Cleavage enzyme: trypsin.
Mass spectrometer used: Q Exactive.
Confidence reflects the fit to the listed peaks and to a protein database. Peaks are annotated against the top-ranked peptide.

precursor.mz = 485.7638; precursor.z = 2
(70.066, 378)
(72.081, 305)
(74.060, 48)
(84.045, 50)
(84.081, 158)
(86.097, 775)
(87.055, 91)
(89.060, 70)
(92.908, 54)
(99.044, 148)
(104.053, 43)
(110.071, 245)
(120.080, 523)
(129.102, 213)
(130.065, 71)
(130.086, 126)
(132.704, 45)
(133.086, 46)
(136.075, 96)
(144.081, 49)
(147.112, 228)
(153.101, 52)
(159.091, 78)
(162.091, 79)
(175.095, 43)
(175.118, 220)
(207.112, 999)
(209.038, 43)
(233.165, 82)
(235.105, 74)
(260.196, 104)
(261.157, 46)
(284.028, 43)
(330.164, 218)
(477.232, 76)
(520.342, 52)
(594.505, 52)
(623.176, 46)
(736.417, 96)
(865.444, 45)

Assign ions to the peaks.
y1 +K at 147.112 | y2 +I at 260.196 | y4 +LF at 520.342 | y6 +TD at 736.417 | b2 +SF at 235.105 | y1-18 at 129.102 | y1-17 at 130.086 | a2 at 207.112 | internal LF-28 at 233.165 | internal LF at 261.157 | internal TDL at 330.164 | internal FTDL at 477.232 | imm(T) at 74.060 | imm(K-17) at 84.081 | imm(L/I) at 86.097 | imm(F) at 120.080

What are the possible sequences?
SFTDLFIK (very high)

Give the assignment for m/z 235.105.
The ion at m/z 235.105 is b2, corresponding to the first 2 residues (SF), charge 1+.

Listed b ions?
b2.

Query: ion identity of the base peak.
The peak at m/z 207.112 is assigned to a2, which represents the first 2 residues (SF), charge 1+, minus CO.

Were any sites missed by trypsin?
No, none.